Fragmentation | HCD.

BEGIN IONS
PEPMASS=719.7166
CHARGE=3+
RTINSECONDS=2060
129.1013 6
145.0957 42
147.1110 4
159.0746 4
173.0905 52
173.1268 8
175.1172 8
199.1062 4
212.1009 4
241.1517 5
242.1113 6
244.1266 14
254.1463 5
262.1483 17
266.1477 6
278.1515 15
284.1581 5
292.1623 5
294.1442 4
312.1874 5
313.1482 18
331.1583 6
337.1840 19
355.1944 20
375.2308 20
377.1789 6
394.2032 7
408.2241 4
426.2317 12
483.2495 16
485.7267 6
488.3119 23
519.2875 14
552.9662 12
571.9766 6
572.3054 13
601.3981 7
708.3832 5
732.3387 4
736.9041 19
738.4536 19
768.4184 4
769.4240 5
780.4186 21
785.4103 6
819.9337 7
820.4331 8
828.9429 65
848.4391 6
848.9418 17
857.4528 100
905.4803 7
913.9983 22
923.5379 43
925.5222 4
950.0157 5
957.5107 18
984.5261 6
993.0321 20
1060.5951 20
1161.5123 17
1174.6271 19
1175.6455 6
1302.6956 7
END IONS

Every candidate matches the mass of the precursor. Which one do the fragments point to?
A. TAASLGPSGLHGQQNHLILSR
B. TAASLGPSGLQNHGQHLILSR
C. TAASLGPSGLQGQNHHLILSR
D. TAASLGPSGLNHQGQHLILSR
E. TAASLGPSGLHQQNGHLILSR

B (TAASLGPSGLQNHGQHLILSR). The b and y ion matches total 18 for A, 21 for B, 19 for C, 19 for D and 19 for E.

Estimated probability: 0.99
Labelled peaks: a2 at 145.0957; int(AS) at 159.0746; b2 at 173.0905; y1 at 175.1172; int(GPS) at 242.1113; b3 at 244.1266; y2 at 262.1483; b4-H2O at 313.1482; b4 at 331.1583; int(SLGP) at 355.1944; y3 at 375.2308; b5-H2O at 426.2317; b6-H2O at 483.2495; y4 at 488.3119; y5 at 601.3981; y12++ at 708.3832; y13++ at 736.9041; y6 at 738.4536; y14++ at 780.4186; y15-H2O++ at 819.9337; y15-NH3++ at 820.4331; y15++ at 828.9429; y16-H2O++ at 848.4391; y16-NH3++ at 848.9418; y16++ at 857.4528; y17-NH3++ at 905.4803; y17++ at 913.9983; y8 at 923.5379; y18++ at 957.5107; y19-NH3++ at 984.5261; y19++ at 993.0321; y9 at 1060.5951; y10 at 1174.6271; y11 at 1302.6956